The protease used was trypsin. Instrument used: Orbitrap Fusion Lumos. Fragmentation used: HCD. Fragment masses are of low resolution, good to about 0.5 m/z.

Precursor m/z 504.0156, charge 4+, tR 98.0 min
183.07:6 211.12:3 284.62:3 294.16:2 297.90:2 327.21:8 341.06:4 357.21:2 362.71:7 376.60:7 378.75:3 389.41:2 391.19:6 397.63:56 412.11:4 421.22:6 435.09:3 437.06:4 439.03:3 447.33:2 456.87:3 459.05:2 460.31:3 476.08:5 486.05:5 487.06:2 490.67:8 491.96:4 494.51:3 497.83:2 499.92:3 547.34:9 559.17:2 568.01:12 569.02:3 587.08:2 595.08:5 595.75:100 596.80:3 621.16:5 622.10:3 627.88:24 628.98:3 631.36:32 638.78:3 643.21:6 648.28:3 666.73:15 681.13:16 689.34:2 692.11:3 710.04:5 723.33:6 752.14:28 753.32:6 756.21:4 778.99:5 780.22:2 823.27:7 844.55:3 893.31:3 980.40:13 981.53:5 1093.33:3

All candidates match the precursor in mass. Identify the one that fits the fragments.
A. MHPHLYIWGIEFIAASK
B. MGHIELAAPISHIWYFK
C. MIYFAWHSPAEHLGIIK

MGHIELAAPISHIWYFK, candidate B. Looking at matched b and y ions, we get 9 for A, 32 for B and 6 for C.

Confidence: very strong, 99%
Interpreted peaks: 294.16 -> y2 +FK, 643.21 -> y4 +WY, 756.21 -> y5 +I, 893.31 -> y6 +H, 980.40 -> y7 +S, 1093.33 -> y8 +I, 547.34 -> y8²⁺, 595.75 -> y9²⁺ +P, 397.63 -> y9³⁺, 631.36 -> y10²⁺ +A, 666.73 -> y11²⁺ +A, 723.33 -> y12²⁺ +L, 844.55 -> y14²⁺ +IE, 627.88 -> y16³⁺ +GH, 568.01 -> b5, 681.13 -> b6 +L, 752.14 -> b7 +A, 823.27 -> b8 +A, 412.11 -> b8²⁺, 297.90 -> a3, 569.02 -> b5 iso1, 753.32 -> b7 iso1, 981.53 -> y7 iso1